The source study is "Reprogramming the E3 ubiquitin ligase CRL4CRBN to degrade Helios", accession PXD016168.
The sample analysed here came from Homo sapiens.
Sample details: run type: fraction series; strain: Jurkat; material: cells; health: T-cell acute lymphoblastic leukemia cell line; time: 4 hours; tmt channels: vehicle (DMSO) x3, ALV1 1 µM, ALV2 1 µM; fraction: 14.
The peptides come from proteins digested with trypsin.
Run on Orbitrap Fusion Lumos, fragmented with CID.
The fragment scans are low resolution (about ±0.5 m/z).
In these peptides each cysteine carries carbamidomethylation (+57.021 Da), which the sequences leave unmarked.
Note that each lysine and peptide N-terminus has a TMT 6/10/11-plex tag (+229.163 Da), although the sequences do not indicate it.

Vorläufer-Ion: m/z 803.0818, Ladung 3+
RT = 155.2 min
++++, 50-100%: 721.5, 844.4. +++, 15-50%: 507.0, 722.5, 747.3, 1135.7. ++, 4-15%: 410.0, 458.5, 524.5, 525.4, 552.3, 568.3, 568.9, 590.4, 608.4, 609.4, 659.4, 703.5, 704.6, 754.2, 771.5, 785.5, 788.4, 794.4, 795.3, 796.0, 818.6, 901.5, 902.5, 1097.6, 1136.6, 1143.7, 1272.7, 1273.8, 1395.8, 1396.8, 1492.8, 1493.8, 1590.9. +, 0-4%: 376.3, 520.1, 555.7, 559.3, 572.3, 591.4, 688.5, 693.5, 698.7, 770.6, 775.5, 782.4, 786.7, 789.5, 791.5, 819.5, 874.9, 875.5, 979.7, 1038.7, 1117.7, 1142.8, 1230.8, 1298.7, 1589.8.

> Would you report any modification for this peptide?
No.

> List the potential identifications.
NYTLPPPPYPHLESSYFR (prob. 0.99)

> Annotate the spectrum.
458.5,b6++
507.0,b7++
568.3,y9++
572.3,y4+
590.4,b3-H2O+
608.4,b3+
609.4,b3+ M+1
659.4,y5+
693.5,a4+
703.5,b4-H2O+
721.5,b4+
722.5,b4+ M+1
747.3,y12++
754.2,b11++
788.4,y6+
789.5,y6+ M+1
818.6,b5+
844.4,y14++
901.5,y7+
902.5,y7+ M+1
1038.7,y8+
1135.7,y9+
1136.6,y9+ M+1
1272.7,b9+
1298.7,y10+
1395.8,y11+
1492.8,y12+
1589.8,y13+